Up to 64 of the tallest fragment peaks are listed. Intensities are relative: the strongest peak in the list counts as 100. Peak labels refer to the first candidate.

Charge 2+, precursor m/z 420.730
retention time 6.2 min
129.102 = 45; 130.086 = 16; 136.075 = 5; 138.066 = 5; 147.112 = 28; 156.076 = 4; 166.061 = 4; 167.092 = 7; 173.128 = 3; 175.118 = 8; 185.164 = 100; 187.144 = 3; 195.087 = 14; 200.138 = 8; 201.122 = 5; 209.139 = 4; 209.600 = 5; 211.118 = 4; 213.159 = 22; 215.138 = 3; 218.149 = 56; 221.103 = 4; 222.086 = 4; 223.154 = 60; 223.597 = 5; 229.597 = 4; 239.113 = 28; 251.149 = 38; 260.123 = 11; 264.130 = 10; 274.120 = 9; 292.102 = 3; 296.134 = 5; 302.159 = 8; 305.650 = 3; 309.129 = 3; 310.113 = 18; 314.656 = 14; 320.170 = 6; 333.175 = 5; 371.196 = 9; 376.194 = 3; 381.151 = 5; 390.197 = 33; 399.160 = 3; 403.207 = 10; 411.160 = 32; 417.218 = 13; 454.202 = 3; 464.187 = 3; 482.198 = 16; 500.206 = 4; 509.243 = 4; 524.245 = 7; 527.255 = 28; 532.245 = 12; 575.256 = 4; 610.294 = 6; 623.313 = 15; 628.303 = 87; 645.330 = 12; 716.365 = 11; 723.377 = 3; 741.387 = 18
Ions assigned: 147.112 = y1, 218.149 = y2, 333.175 = y3, 390.197 = y4, 527.255 = y5, 264.130 = y5++, 628.303 = y6, 314.656 = y6++, 741.387 = y7, 371.196 = y7++, 213.159 = b2, 623.313 = b6, 129.102 = y1-H2O, 130.086 = y1-NH3, 200.138 = y2-H2O, 201.122 = y2-NH3, 509.243 = y5-H2O, 610.294 = y6-H2O, 305.650 = y6-H2O++, 723.377 = y7-H2O, 185.164 = a2, 167.092 = internal HG-CO, 187.144 = internal IT-CO, 195.087 = internal HG, 211.118 = internal TH-CO, 215.138 = internal IT, 221.103 = internal TH-H2O, 239.113 = internal TH, 296.134 = internal THG, 310.113 = internal HGD, 381.151 = internal HGDA, 411.160 = internal THGD
Peptide: VITHGDAK (secure)
PTMs: none | Theoretical neutral mass: 839.4501 Da | Share of listed intensity explained: 69% | Measured neutral mass: 839.445 Da | Order not fixed by the main ion series: none

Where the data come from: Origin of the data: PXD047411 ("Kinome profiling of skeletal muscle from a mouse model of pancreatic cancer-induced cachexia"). Taxonomy: Mus musculus. The digest was prepared with trypsin. Fragmentation was carried out by HCD, with Q Exactive HF as the instrument.